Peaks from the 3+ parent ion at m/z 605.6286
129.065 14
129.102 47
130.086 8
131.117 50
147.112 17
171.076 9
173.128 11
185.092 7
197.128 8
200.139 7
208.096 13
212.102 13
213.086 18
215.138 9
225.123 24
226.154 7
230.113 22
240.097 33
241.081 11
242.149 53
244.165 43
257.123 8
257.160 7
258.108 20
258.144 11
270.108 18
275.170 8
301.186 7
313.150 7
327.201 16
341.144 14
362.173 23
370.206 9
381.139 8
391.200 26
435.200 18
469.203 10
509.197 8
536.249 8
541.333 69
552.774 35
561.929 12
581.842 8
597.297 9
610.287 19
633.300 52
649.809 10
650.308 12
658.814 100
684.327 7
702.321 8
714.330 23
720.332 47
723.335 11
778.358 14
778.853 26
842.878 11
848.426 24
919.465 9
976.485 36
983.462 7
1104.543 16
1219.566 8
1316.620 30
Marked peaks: 147.112 is y1 | 275.170 is y2 | 435.200 is y3 | 536.249 is y4 | 633.300 is y5 | 720.332 is y6 | 848.426 is y7 | 919.465 is y8 | 976.485 is y9 | 1104.543 is y11 | 552.774 is y11 2+ | 1219.566 is y12 | 610.287 is y12 2+ | 1316.620 is y13 | 658.814 is y13 2+ | 723.335 is y14 2+ | 242.149 is b2 | 370.206 is b3 | 129.102 is y1-H2O | 130.086 is y1-NH3 | 257.160 is y2-H2O | 258.144 is y2-NH3 | 702.321 is y6-H2O | 649.809 is y13-H2O 2+ | 714.330 is y14-H2O 2+ | 778.358 is y15-H2O 2+ | 778.853 is y15-NH3 2+ | 842.878 is y16-NH3 2+ | 225.123 is b2-NH3 | 129.065 is internal-GA | 185.092 is internal-SP | 200.139 is internal-AK | 213.086 is internal-PD | 230.113 is internal-QE-CO | 240.097 is internal-QE-H2O | 257.123 is internal-QQ | 258.108 is internal-QE | 270.108 is internal-PDG | 341.144 is internal-PDGA | 469.203 is internal-PDGAGA | 650.308 is y13-H2O 2+ iso1
What it could be:
- LQQEPDGAGAKSPTC[+57.0215]QK, 99%
Modifications: carbamidomethylation on C15 | Theoretical neutral mass: 1813.8629 Da | Protein match: Diacylglycerol kinase zeta (DGKZ, Q13574) | Position in protein: 694-710 | Order taken from the database: L1-Q2, G7-A8

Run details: Derived from Homo sapiens. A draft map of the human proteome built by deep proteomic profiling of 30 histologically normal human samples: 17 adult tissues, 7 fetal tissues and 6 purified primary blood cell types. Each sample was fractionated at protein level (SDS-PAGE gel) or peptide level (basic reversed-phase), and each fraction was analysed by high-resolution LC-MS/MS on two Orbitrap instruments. Experimental condition: clinical group: histologically normal; time: fetal; material: testis; extract: basic reversed-phase peptide fractionation; method: basic reversed-phase fractionation, LTQ Orbitrap Elite; fraction: 04. Protein cleavage by trypsin. The technique used to fragment the peptides was HCD.